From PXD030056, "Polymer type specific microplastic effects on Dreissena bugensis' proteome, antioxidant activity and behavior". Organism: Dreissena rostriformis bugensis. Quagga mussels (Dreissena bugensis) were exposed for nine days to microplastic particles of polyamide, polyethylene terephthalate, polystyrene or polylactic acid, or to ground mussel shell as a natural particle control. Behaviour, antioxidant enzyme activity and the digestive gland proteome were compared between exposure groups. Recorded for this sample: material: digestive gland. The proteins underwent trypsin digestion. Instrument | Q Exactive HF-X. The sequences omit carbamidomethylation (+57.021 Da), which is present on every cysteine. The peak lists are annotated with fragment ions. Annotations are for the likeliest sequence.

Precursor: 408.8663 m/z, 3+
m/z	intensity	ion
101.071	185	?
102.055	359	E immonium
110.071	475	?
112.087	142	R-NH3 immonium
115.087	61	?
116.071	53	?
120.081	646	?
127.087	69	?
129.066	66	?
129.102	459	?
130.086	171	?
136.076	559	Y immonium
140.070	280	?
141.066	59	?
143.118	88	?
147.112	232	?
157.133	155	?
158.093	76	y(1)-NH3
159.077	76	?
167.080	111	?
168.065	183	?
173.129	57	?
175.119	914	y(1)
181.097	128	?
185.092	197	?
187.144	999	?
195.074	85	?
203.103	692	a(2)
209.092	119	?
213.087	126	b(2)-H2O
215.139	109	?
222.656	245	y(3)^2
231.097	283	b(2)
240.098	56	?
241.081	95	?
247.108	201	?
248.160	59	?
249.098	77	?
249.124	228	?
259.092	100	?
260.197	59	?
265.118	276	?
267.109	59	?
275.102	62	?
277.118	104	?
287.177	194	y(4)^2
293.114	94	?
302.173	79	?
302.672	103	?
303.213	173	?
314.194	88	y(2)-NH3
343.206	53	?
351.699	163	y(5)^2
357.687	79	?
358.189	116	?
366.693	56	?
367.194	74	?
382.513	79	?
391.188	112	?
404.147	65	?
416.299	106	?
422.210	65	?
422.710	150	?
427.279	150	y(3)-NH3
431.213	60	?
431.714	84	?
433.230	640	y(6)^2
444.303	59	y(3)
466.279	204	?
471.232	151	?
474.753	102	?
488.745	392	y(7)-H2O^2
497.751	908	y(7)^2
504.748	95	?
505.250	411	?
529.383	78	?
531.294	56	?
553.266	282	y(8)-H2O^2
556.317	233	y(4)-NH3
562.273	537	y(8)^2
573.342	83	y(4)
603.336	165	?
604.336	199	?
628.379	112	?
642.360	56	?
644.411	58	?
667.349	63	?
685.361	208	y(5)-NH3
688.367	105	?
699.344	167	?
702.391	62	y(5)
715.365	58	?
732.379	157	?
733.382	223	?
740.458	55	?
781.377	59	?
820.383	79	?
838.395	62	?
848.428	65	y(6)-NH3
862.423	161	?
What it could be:
1. TEEYEELRR (99%)
Calculated monoisotopic mass: 1223.5782 Da | Observed mass: 1223.577 Da